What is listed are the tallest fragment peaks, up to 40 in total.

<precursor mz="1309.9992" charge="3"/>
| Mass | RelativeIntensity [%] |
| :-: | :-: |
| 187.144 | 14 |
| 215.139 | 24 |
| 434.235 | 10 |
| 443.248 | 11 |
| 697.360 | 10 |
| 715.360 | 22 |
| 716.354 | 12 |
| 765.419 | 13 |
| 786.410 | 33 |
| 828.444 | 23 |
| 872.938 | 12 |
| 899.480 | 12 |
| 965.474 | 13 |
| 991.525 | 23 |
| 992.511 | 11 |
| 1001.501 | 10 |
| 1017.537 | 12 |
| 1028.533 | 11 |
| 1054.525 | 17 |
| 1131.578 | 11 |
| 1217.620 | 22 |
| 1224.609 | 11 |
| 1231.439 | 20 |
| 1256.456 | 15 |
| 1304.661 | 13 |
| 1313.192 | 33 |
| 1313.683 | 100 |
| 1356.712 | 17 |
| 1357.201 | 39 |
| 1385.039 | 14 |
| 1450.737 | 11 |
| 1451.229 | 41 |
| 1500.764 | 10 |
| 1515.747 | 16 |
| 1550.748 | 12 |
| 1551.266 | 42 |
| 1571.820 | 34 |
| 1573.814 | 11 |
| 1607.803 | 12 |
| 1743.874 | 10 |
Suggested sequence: TLVESGQIAEGMSPPAVFLAWGDPSAVAEGNLNGKSATR
ID confidence: 90%
PTMs: none
Chemical formula: C171H271N47O57S
Precursor error: +7.3 ppm
Share of listed intensity explained: 58%
Cleavages seen: 14 of 38
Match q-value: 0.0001
Source protein: Uncharacterized protein (CXT95_07790, A0A2N8ITX9)
Protein positions: 46-84
Protein's organism: Akkermansia muciniphila
Observed mass: 3926.976 Da
Order taken from the database: T1-L2, V3-E4, S5-Q7, G11-M12, P14-A20, G22-D23, P24-V27, A28-E29, G30-K35, S36-R39
Marked peaks: 434.235 is y(4) | 1017.537 is y(10) | 1217.620 is y(12) | 1571.820 is y(16) | 786.410 is y(16) 2+ | 1743.874 is y(18) | 965.474 is y(19) 2+ | 1313.192 is y(26) 2+ | 1356.712 is y(27) 2+ | 1450.737 is y(29) 2+ | 1550.748 is y(31) 2+ | 215.139 is b(2) | 443.248 is b(4) | 715.360 is b(7) | 828.444 is b(8) | 899.480 is b(9) | 1028.533 is b(10) | 716.354 is y(7)-NH3 | 1304.661 is y(26)-NH3 2+ | 697.360 is b(7)-H2O | 187.144 is a(2) | 1313.683 is y(26) 2+ isotope

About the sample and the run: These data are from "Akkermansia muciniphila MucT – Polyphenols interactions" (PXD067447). The sample was obtained from Akkermansia muciniphila ATCC BAA-835. Cleaved with trypsin. Tandem mass spectra were obtained on Orbitrap Exploris 480 by means of HCD fragmentation.